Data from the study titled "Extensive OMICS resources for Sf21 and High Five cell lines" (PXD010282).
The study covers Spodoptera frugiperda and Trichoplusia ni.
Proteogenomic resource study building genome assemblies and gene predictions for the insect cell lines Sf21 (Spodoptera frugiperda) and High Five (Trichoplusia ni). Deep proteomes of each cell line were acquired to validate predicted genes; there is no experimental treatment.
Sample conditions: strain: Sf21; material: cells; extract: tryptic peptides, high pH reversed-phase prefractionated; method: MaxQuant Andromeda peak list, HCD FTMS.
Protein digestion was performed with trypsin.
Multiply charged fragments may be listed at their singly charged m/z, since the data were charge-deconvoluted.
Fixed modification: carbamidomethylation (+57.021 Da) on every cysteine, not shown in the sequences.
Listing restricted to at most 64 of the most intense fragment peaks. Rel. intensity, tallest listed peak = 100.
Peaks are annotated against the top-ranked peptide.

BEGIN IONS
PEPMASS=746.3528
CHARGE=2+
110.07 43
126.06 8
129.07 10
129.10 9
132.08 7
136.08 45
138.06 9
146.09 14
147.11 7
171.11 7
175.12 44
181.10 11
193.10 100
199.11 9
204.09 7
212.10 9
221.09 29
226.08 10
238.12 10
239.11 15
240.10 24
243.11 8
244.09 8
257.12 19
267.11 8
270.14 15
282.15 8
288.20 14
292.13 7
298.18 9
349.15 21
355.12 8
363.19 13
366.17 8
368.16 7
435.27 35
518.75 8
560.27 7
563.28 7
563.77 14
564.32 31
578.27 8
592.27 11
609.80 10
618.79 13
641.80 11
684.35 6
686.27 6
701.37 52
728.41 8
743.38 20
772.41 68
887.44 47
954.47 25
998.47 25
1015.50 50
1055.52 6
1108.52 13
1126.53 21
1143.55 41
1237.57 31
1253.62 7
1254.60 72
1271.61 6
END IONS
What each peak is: 175.12 -> y1; 288.20 -> y2; 435.27 -> y3; 564.32 -> y4; 701.37 -> y5; 772.41 -> y6; 887.44 -> y7; 1015.50 -> y8; 1143.55 -> y9; 1271.61 -> y10; 221.09 -> b2; 349.15 -> b3; 684.35 -> y5-NH3; 998.47 -> y8-NH3; 1126.53 -> y9-NH3; 563.77 -> y9-NH3²⁺; 1254.60 -> y10-NH3; 193.10 -> a2; 244.09 -> int QD; 257.12 -> int QQ; 292.13 -> int YQ; 110.07 -> immonium H; 136.08 -> immonium Y
Leading candidate: GYQQQDAHEFLR - confident, 99%
Chemical formula: C65H94N20O21
Precursor mass error: +0.5 ppm
Explained intensity: 65%
Backbone bonds with an ion: 10 of 11
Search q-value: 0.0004
Measured neutral mass: 1490.691 Da
Stretches of unproven order: G1-Y2